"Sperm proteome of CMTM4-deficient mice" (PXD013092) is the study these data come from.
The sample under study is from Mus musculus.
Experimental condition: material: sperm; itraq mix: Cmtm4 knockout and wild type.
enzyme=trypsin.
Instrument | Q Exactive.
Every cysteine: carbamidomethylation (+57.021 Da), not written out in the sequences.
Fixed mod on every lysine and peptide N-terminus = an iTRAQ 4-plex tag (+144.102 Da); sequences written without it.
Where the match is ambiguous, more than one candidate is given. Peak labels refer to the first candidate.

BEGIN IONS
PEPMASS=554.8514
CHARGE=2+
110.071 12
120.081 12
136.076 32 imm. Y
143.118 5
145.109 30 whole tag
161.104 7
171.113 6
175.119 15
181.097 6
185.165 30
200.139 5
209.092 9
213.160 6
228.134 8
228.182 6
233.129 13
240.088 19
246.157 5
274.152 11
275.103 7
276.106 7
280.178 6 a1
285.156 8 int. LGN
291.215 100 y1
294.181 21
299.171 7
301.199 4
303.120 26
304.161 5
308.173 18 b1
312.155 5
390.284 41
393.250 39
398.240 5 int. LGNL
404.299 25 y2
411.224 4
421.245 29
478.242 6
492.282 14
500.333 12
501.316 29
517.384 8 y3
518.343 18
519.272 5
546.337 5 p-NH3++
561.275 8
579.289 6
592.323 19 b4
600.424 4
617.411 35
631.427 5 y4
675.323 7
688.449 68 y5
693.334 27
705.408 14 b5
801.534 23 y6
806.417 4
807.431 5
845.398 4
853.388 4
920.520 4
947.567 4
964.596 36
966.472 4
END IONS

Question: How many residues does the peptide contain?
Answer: It contains 7 residues.

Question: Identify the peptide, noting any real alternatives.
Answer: YLGNLIK
Reliability: high

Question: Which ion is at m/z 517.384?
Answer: What appears at m/z 517.384 is y3, namely the last 3 residues (LIK), charge 1+.

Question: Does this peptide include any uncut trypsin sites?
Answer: Missed cleavages: none.

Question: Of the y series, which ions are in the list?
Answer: y1, y2, y3, y4, y5 and y6.

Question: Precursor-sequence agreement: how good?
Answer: The m/z calculates to 554.8521, so the error is -1.2 ppm.